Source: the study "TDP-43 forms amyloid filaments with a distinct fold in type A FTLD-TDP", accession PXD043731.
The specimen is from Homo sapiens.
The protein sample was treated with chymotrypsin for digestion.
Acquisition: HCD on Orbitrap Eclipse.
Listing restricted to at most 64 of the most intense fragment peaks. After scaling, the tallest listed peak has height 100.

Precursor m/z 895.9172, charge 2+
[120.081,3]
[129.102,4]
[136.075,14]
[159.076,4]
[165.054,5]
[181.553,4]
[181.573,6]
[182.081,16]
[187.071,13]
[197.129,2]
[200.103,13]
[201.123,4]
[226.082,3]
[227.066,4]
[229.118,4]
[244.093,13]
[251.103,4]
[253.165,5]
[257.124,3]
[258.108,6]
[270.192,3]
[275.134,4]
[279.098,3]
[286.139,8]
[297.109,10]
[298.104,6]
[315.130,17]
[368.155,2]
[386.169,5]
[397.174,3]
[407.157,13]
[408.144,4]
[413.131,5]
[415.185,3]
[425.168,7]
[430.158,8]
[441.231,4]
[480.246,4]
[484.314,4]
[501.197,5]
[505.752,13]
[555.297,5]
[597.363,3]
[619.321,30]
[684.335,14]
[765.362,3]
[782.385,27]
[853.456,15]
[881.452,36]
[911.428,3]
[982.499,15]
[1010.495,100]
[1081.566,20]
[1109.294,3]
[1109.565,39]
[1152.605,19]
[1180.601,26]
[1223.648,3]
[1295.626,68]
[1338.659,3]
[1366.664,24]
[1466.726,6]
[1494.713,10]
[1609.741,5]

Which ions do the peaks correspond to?
- y(1), 182.08
- y(2), 297.11
- y(3), 425.17
- b(2), 270.19
- b(5), 619.32
- b(6), 782.39
- b(7), 881.45
- b(7)^2, 441.23
- b(8), 1010.50
- b(8)^2, 505.75
- b(9), 1109.57
- b(10), 1180.60
- b(11), 1295.63
- b(12), 1366.66
- b(13), 1494.71
- b(14), 1609.74
- y(2)-H2O, 279.10
- y(3)-H2O, 407.16
- y(3)-NH3, 408.14
- b(2)-NH3, 253.17
- b(6)-NH3, 765.36
- a(7), 853.46
- a(8), 982.50
- a(9), 1081.57
- a(10), 1152.61
- a(13), 1466.73
- int AD-CO, 159.08
- int AD, 187.07
- int AQ, 200.10
- int VE-CO, 201.12
- int VE, 229.12
- int QD, 244.09
- int ADA, 258.11
- int VAD, 286.14
- int DAQ, 315.13
- int ADAQ, 386.17
- int EVAD, 415.19
- int DAQD, 430.16
- imm(F), 120.08
- imm(Y), 136.08

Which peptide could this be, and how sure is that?
1) IRFSDYVEVADAQDY (0.99)

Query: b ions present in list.
b2, b5, b6, b7, b8, b9, b10, b11, b12, b13 and b14.

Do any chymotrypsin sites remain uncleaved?
Missed cleavage count: 2; located after F3 and Y6.

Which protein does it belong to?
Phosphatase and actin regulator 1 (PHACTR1, Q9C0D0), residues 520 to 534.

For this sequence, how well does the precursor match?
Taking 895.9152 as the calculated m/z, the error equals +2.2 ppm.